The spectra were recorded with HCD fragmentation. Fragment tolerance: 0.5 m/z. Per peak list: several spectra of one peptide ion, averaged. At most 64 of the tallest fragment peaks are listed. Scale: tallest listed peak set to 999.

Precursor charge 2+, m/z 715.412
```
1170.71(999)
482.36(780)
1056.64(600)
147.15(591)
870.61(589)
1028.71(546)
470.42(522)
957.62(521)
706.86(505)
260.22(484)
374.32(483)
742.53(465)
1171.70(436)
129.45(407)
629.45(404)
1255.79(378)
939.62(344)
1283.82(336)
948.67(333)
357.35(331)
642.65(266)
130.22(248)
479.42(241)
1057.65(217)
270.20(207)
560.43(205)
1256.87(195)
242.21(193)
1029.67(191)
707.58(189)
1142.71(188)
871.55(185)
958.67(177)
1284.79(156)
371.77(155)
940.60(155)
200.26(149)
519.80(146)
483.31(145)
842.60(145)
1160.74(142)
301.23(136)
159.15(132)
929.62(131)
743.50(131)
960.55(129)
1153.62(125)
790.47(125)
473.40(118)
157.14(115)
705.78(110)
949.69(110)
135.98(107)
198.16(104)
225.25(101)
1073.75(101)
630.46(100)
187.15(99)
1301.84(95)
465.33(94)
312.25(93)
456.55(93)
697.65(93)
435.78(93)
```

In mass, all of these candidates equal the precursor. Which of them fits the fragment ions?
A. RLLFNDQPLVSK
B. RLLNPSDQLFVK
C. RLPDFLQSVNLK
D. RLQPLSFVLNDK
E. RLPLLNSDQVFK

Candidate C, RLPDFLQSVNLK.

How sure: 99%
Peak assignments: b10 (1170.71) | b4 (482.36) | b9 (1056.64) | y1 (147.15) | b7 (870.61) | b8 (957.62) | precursor-H2O^2 (706.86) | y2 (260.22) | y3 (374.32) | b6 (742.53) | b10 13C (1171.70) | b5 (629.45) | b8-H2O (939.62) | b11 (1283.82) | y8 (948.67) | b11^2 (642.65) | b8^2 (479.42) | b9 13C (1057.65) | b2 (270.20) | y5 (560.43) | a2 or y2-H2O (242.21) | y10-H2O or a10 (1142.71) | b7 13C (871.55) | b8 13C (958.67) | b11 13C (1284.79) | b6^2 (371.77) | b4 13C (483.31) | a7 (842.60) | y10 (1160.74) | a8 (929.62) | b6 13C (743.50) | b10-NH3 (1153.62) | y4 (473.40) | y8 13C (949.69) | b5 13C (630.46) | b4-NH3 (465.33)